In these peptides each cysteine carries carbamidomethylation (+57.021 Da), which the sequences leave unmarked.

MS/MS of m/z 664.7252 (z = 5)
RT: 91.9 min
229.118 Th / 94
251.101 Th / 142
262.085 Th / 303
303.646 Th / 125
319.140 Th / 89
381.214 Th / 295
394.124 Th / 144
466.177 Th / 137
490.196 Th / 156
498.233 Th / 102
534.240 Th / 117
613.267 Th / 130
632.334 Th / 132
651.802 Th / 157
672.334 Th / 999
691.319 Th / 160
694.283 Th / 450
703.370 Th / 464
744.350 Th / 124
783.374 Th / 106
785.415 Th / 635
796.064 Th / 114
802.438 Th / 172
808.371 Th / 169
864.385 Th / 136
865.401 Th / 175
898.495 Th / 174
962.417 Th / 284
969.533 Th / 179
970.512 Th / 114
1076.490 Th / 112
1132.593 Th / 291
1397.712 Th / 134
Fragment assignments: 381.214 -> y_3 +YAK, 672.334 -> y_6 +GSF, 785.415 -> y_7 +L, 898.495 -> y_8 +I, 969.533 -> y_9 +A, 1132.593 -> y_10 +Y, 1397.712 -> y_12 +HQ, 319.140 -> b_3 +GFN, 466.177 -> b_4 +M(+15.99), 694.283 -> b_6 +LD, 864.385 -> b_8 +LG, 229.118 -> int. LD, 262.085 -> int. NM(+15.99), 490.196 -> int. NM(+15.99)LD
Peptide call: GFNM(+15.99)LDLGANAENTAHHLHQYAILGSFYAK (0.90)
Formula: C149H219N41O44S | Calculated monoisotopic mass: 3318.5880 Da | Bond coverage: 11 of 29 | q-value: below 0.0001 | Protein: Phosphate acyltransferase (plsX, Q8DWL9) | Measured neutral mass: 3318.590 Da | Stretches of unproven order: G1-N3, L5-D6, L7-G8, A9-L18, H19-Q20, G25-F27, Y28-K30

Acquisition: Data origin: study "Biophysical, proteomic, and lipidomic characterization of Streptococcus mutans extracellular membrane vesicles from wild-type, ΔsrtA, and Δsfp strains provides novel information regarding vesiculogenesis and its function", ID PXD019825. Taxon: Streptococcus mutans serotype C. The sample: material: cytoplasmic membrane; medium: Terleckyj defined medium; genotype: sfp deletion. The digest was prepared with trypsin. Note that the instrument was Q Exactive HF.